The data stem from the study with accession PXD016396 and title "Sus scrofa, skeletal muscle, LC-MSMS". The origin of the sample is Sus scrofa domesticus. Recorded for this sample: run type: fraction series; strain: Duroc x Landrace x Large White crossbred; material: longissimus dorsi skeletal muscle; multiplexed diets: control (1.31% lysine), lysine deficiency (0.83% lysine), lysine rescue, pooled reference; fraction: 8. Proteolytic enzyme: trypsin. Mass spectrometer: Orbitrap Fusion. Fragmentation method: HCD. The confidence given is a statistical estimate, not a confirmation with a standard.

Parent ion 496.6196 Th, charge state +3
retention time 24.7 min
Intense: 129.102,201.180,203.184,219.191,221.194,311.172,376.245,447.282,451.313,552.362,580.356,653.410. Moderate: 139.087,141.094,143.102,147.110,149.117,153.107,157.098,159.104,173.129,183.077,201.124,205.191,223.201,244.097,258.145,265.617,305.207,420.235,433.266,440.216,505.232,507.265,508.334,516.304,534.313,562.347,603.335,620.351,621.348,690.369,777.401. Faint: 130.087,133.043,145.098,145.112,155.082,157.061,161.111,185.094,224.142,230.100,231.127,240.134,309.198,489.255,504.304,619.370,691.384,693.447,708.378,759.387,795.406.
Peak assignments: 451.313 [y1 +K[iTRAQ8plex]] | 580.356 [y2 +E] | 693.447 [y3 +L] | 376.245 [b1 +[iTRAQ8plex]-A] | 447.282 [b2 +A] | 534.313 [b3 +S] | 621.348 [b4 +S] | 708.378 [b5 +S] | 795.406 [b6 +S] | 562.347 [y2-H2O] | 516.304 [b3-H2O] | 603.335 [b4-H2O] | 690.369 [b5-H2O] | 777.401 [b6-H2O] | 305.207 [whole tag]
Putative peptide: [iTRAQ8plex]-AASSSSLEK[iTRAQ8plex], probability 99%
Modifications: an iTRAQ 8-plex tag on the N-terminus and an iTRAQ 8-plex tag on K9
Molecular formula: C49[13C]14H110N16[15N]2O22
Calculated monoisotopic mass: 1486.8452 Da
Share of listed intensity explained: 33%
Cleavages seen: 8 of 8
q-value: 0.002
Precursor neutral mass: 1486.837 Da
Termini: one end was not made by the enzyme